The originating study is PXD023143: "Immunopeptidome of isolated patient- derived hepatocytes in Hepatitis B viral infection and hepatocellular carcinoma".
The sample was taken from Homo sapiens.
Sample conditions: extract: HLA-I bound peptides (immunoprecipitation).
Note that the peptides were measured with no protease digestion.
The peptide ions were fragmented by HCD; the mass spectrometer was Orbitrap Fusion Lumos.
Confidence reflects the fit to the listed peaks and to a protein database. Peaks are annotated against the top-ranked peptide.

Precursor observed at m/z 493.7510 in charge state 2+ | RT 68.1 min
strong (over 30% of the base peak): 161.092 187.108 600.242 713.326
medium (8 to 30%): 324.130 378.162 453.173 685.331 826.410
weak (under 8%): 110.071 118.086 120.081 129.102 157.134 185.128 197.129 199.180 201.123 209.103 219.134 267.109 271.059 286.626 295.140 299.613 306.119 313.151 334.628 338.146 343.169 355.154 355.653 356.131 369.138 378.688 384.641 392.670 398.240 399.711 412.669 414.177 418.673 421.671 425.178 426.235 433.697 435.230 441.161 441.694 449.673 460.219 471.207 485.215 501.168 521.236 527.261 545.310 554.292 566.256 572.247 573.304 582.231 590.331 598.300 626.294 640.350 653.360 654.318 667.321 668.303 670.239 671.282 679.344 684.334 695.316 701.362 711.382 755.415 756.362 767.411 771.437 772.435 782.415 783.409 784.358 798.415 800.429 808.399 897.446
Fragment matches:
y2 161.09
y7 800.43
b3 324.13
b4 453.17
b5 600.24
b6 713.33
b7 826.41
b8 897.45
y7-H2O 782.42
b3-H2O 306.12
b5-H2O 582.23
b6-H2O 695.32
b7-H2O 808.40
a4 425.18
a5 572.25
a6 685.33
a7 798.42
int(IA-CO) 157.13
int(IA) 185.13
int(AH) 209.10
int(HE) 267.11
int(AHE) 338.15
int(HEF) 414.18
int(AHEF) 485.22
int(HEFL) 527.26
H immonium 110.07
F immonium 120.08
Call: DAHEFLIAA (confidence 99%)
Calculated monoisotopic mass: 985.4869 Da; Explained intensity: 65%; Backbone bonds with an ion: 7 of 8; Observed mass: 985.487 Da; Order taken from the database: D1-A2